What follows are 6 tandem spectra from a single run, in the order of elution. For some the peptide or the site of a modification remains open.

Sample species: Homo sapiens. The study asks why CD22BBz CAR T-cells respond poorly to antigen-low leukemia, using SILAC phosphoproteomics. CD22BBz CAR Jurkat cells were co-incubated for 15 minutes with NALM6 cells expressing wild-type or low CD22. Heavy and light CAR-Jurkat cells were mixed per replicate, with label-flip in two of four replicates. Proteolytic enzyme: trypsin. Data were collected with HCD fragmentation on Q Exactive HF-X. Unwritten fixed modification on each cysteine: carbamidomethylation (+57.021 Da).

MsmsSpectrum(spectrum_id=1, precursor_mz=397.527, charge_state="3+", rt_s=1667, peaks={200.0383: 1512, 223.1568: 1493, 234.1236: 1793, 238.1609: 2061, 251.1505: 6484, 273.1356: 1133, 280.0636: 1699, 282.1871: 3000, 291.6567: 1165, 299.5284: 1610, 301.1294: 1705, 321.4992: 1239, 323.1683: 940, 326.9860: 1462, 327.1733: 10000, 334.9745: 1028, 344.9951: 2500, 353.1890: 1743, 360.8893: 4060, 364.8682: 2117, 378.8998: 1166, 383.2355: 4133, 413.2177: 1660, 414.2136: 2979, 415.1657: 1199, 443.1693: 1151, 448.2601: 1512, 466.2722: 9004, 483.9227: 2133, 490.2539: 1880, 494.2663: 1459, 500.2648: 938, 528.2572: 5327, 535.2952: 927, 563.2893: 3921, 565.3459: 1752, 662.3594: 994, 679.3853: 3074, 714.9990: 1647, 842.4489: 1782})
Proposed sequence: LHYNVT[Phospho]TTR[Label:13C(6)] (confidence 0.95)
Chemical formula: C42[13C]6H78N15O18P | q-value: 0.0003
Peak identities: y2 (282.1871), y3 (383.2355), b2 (251.1505), b3 (414.2136), b4 (528.2572), y4-H3PO4 (466.2722), y5-H3PO4 (565.3459), y6-H3PO4 (679.3853), y7-H3PO4 (842.4489), y8-H3PO4^2 (490.2539), a2 (223.1568), a4 (500.2648), prec-H3PO4^3 (364.8682), int(HY-CO) (273.1356), int(HY) (301.1294)

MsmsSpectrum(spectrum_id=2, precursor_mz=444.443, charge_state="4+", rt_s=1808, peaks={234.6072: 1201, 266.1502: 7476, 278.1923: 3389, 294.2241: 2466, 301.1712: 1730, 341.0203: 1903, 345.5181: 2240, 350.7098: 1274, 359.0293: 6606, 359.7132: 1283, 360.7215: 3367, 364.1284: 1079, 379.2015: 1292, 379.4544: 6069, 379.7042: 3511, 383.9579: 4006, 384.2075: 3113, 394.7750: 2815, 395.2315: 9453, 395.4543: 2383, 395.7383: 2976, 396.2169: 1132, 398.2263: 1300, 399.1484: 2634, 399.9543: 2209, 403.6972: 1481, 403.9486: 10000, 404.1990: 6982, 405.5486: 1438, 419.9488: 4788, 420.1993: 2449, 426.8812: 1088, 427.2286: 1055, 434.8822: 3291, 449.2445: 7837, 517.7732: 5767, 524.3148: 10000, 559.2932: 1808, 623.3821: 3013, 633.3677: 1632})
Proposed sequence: S[Phospho]R[Label:13C(6)]S[Phospho]PM[Oxidation]HYMYR[Label:13C(6)]PR[Label:13C(6)] (confidence 0.55); alternatively another sequence or form (confidence 0.45)
Peak identities: y2 (278.1923), y6^2 (449.2445), y7^2 (517.7732), y7^3 (345.5181), y9^3 (426.8812), b3-H3PO4 (399.1484), prec-H3PO4^4 (419.9488), prec-H3PO4^4 13C (420.1993)

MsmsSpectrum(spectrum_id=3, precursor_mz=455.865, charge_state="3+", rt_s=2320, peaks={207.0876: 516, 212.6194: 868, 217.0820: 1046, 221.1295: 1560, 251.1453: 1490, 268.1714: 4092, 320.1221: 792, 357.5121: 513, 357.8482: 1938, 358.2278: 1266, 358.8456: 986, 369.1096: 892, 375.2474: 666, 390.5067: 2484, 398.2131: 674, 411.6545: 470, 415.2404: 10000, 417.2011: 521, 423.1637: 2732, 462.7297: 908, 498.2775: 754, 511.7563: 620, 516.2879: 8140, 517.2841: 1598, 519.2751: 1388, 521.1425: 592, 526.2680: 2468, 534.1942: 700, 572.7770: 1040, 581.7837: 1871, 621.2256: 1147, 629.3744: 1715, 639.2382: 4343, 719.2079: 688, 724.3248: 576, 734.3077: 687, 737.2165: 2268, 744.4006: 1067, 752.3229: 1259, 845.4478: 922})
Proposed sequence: SES[Phospho]HTDLTFSR[Label:13C(6)] (confidence 0.98)
Chemical formula: C47[13C]6H83N16O24P | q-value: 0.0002
Peak identities: y2 (268.1714), y3 (415.2404), y4 (516.2879), y5 (629.3744), y6 (744.4006), y7 (845.4478), b2 (217.0820), b4 (521.1425), b6 (737.2165), b6^2 (369.1096), y2-NH3 (251.1453), y3-NH3 (398.2131), y4-H2O (498.2775), y9-H3PO4^2 (526.2680), b4-H3PO4 (423.1637), b6-H3PO4 (639.2382), b6-H2O (719.2079), b6-H3PO4^2 (320.1221), b7-H3PO4 (752.3229)

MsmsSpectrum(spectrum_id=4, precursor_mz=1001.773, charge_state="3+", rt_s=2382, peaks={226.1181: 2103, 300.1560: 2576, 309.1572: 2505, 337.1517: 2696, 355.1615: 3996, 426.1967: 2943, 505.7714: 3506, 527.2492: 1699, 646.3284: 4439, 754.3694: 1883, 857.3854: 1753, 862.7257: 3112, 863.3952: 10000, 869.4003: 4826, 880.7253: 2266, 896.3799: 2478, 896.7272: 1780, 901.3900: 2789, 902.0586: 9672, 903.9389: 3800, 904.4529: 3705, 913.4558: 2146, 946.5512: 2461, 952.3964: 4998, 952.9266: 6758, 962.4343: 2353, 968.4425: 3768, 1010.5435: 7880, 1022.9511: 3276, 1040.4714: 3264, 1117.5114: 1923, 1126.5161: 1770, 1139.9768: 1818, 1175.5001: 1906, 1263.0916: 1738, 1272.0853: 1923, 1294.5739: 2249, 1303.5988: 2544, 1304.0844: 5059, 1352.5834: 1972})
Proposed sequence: VAEPGAEATSS[Phospho]TGEESGSEHPPAVPM[Oxidation]HNK[Label:2H(4)] (confidence 0.40); alternatively VAEPGAEATS[Phospho]STGEESGSEHPPAVPM[Oxidation]HNK[Label:2H(4)] (confidence 0.35); alternatively VAEPGAEATSST[Phospho]GEESGSEHPPAVPM[Oxidation]HNK[Label:2H(4)] (confidence 0.05); alternatively another sequence or form (confidence 0.20)
These differ only in where the modification sits.
Peak identities (top candidate): y5 (646.3284), y9 (1010.5435), y9^2 (505.7714), y14^2 (754.3694), y18^2 (962.4343), y21^2 (1139.9768), y22^2 (1175.5001), y26^2 (1352.5834), y26^3 (902.0586), b3 (300.1560), y20-H3PO4^2 (1040.4714), y22-H3PO4^2 (1126.5161), y26-H3PO4^2 (1303.5988), int(PGA) (226.1181), int(AEPG) (355.1615), int(PGAEA) (426.1967), int(PGAEAT) (527.2492)

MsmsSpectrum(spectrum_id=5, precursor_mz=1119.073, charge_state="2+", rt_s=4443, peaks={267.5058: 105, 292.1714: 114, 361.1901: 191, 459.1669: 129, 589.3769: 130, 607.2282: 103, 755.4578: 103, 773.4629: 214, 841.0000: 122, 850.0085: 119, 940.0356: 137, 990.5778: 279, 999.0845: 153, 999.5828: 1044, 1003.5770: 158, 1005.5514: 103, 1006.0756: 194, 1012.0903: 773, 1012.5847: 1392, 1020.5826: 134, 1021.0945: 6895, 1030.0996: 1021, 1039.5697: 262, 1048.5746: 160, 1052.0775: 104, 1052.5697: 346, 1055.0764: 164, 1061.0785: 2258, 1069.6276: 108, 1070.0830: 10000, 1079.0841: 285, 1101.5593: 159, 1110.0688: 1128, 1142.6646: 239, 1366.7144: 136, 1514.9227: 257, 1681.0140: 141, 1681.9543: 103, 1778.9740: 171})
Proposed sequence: ER[Label:13C(6)]S[Phospho]PS[Phospho]PLR[Label:13C(6)]GNVVPSPLPTR[Label:13C(6)] (confidence 0.90)
Chemical formula: C71[13C]18H153N29O33P2 | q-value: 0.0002
Peak identities: y5 (589.3769), y7 (773.4629), y11 (1142.6646), y14 (1514.9227), y16 (1778.9740), b2 (292.1714), b3 (459.1669), y7-H2O (755.4578), y16-H3PO4^2 (841.0000), b3-H3PO4 (361.1901), b12-H3PO4 (1366.7144), prec-H3PO4^2 (1070.0830), prec-H2O^2 (1110.0688)

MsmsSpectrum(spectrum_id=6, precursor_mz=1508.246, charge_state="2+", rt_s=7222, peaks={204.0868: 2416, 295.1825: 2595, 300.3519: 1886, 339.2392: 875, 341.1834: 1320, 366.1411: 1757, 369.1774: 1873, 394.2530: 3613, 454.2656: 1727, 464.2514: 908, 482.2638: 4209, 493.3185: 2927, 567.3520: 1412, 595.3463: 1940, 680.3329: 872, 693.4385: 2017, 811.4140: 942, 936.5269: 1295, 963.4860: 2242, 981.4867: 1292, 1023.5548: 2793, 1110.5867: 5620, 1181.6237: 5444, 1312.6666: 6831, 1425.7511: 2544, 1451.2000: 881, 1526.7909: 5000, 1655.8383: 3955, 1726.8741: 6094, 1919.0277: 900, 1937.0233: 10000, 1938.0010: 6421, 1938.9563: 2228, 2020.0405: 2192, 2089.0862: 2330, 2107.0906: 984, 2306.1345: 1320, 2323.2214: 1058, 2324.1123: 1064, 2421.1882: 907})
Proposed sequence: IDGPVISEST[Phospho]PIAETIMASSNESLVVNR[Label:13C(6)] (confidence 0.80); alternatively IDGPVISES[Phospho]TPIAETIMASSNESLVVNR[Label:13C(6)] (confidence 0.15)
These differ only in where the modification sits.
Peak identities (top candidate): y2 (295.1825), y3 (394.2530), y4 (493.3185), y6 (693.4385), y8 (936.5269), y9 (1023.5548), y10 (1110.5867), y11 (1181.6237), y12 (1312.6666), y13 (1425.7511), y14 (1526.7909), y15 (1655.8383), y16 (1726.8741), y18 (1937.0233), b5 (482.2638), b6 (595.3463), b8 (811.4140), y19-H3PO4 (2020.0405), y20-H3PO4 (2107.0906), b5-H2O (464.2514), b10-H3PO4 (981.4867), a5 (454.2656), a6 (567.3520), int(DGPV) (369.1774)